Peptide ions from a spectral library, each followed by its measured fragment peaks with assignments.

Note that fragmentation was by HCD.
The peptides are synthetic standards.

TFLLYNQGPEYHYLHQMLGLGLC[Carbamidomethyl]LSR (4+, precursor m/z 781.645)
221.1284,1000 = a2|249.1233,862 = b2|
883.7678,739 = y22^3+|362.2072,550 = b3|
959.1530,507 = y24^3+|921.4610,485 = y23^3+|
1122.5632,313 = y19^2+|875.4777,278 = y8|
829.4103,268 = y21^3+|705.3713,258 = y6|
1094.0455,182 = y18^2+|988.5624,156 = y9|
916.4430,128|878.0927,124|
888.4055,120|953.4791,119|
748.7068,115 = y19^3+|785.7190,106|
535.2673,103 = y4|887.9188,98|
199.1803,96 = LL-CO internal|475.2924,93 = b4|
136.0759,89 = Imm-Y|227.1761,88 = LL internal|
944.4440,86|818.4341,79|
1178.0786,75 = y20-NH3^2+|692.8684,74 = y12^2+|
960.4727,74|1119.6093,74 = y10|
650.3263,72|899.4656,71 = y15^2+|
791.7294,70|915.7912,68|
711.3504,66|120.0808,64 = Imm-F|
885.0699,62|1001.4816,61|
1243.6134,60 = y21^2+|989.5779,60|
765.8374,58|972.9497,56|
830.9254,54 = y14^2+|980.9936,54 = y16^2+|
1029.5045,53|633.3058,53|
831.8560,52|1325.1395,51 = y22^2+|
648.3474,50 = y5|278.1134,49 = YN internal|
922.7681,49|785.3829,48|
1187.0778,48|243.1086,47 = NQ internal|
615.3203,46 = y11-H2O^2+|833.4011,46|
776.4002,45|776.0754,42|
1114.5514,42|1247.6555,42 = y11|
1186.5938,41 = y20^2+|406.1729,40 = YNQ internal|
503.2642,40|1001.9955,40
Confidence: almost certain